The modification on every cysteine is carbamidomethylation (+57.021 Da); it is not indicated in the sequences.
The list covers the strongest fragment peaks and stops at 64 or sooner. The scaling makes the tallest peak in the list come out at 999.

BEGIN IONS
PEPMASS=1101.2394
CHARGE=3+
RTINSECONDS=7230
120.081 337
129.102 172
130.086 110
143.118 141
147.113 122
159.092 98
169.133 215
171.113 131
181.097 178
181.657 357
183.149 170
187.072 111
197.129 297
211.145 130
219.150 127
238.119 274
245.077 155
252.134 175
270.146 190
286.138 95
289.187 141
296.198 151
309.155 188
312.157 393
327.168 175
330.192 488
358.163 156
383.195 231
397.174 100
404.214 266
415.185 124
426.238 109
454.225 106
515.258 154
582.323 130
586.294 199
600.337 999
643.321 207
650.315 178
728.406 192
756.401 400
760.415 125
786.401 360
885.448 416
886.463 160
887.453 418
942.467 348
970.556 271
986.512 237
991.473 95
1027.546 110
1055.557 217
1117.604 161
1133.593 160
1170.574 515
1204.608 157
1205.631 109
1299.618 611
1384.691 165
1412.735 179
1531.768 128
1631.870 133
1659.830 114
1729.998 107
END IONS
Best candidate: RAASEAGIEGLDELFVGPTAIAFVTGEPVDAAK (99%)
Molecular formula: C147H233N37O49; Error: +2.6 ppm; Cleavages seen: 18 of 32; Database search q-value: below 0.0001; From protein: Large ribosomal subunit protein uL10 (rplJ, P9WHE7)
Labelled peaks:
Imm-F: 120.081
y1-H2O: 129.102
y1-NH3: 130.086
internal GI-CO: 143.118
y1: 147.113
internal PV-CO: 169.133
internal GI: 171.113
internal EG: 187.072
internal PV: 197.129
internal DE: 245.077
internal PTA-H2O: 252.134
internal PTA: 270.146
internal GLD: 286.138
y3: 289.187
internal PVD: 312.157
internal GPTA: 327.168
internal LDE: 358.163
internal GEPV: 383.195
y4: 404.214
internal EGLD: 415.185
b5: 515.258
y6-H2O: 582.323
b6: 586.294
y6: 600.337
b7: 643.321
b13(2+): 650.315
a8: 728.406
b8: 756.401
y8: 786.401
b9: 885.448
y9: 887.453
b10: 942.467
y10: 986.512
b11: 1055.557
y11: 1133.593
b12: 1170.574
y12: 1204.608
b13: 1299.618

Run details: Derived from Mycobacterium tuberculosis H37Rv. The study uses induction of the ribosome-stalling toxin VapC4 in Mycobacterium tuberculosis to find newly synthesized proteins and help annotate open reading frames. A vapC4 expression plasmid was induced (or not) with anhydrotetracycline in a parental strain and a vapBC4 deletion strain, and nascent proteins were labelled and enriched. Proteolysis: trypsin. The mass spectrometer was Orbitrap Eclipse.